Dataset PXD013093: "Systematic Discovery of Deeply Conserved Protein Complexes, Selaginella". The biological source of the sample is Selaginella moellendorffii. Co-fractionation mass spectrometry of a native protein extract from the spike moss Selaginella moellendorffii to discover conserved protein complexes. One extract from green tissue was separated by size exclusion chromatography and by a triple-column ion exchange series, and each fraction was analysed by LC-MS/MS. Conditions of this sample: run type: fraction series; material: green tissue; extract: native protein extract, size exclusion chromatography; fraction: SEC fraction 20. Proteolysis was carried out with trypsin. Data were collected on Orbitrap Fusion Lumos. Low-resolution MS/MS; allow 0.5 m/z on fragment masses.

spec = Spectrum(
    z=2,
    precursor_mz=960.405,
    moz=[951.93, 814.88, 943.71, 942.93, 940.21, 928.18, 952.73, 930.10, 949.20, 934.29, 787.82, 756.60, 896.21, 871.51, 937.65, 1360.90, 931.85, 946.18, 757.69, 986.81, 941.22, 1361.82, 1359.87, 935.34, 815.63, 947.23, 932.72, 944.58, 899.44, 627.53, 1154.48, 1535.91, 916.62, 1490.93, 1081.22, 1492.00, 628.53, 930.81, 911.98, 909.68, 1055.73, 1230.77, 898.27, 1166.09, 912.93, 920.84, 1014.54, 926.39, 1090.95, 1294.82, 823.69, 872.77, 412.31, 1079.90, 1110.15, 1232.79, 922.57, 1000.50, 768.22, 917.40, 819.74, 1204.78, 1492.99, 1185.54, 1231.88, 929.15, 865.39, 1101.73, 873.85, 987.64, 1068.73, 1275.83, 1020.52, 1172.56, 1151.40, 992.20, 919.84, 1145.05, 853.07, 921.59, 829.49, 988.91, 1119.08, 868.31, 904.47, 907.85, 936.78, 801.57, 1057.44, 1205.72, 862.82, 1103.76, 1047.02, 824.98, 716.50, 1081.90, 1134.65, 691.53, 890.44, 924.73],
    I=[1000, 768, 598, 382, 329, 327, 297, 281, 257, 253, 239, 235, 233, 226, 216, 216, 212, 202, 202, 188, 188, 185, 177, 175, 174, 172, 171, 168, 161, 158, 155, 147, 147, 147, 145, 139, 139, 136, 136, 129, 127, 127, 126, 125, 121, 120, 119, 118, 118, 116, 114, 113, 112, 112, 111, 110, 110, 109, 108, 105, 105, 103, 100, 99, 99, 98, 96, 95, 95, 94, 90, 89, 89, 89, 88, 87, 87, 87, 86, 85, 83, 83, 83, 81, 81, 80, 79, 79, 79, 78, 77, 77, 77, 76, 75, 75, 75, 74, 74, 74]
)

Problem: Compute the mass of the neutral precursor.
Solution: The m/z less the proton mass (1.00728), all multiplied by 2, is 1918.795 Da.

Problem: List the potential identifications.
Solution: EYHMEEDDDEPILER
Confidence: 0.99

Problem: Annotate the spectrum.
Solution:
412.31: b3-H2O
627.53: y5
756.60: y6
801.57: b6-H2O
871.51: y7
896.21: y14^2+
934.29: b7
935.34: b7 13C
986.81: y8
987.64: y8 13C
1101.73: y9
1230.77: y10
1231.88: y10 13C
1359.87: y11
1490.93: y12
1492.00: y12 13C

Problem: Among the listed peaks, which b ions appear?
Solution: b7.

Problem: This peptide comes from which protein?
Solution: Nucleosome assembly protein (SELMODRAFT_443393, D8S0Z8), residues 157 to 171 (shared; other genes: 1).

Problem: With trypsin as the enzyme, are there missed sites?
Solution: Zero.

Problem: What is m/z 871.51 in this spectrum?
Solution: The peak at m/z 871.51 is assigned to y7, which represents the last 7 residues (DEPILER), charge 1+.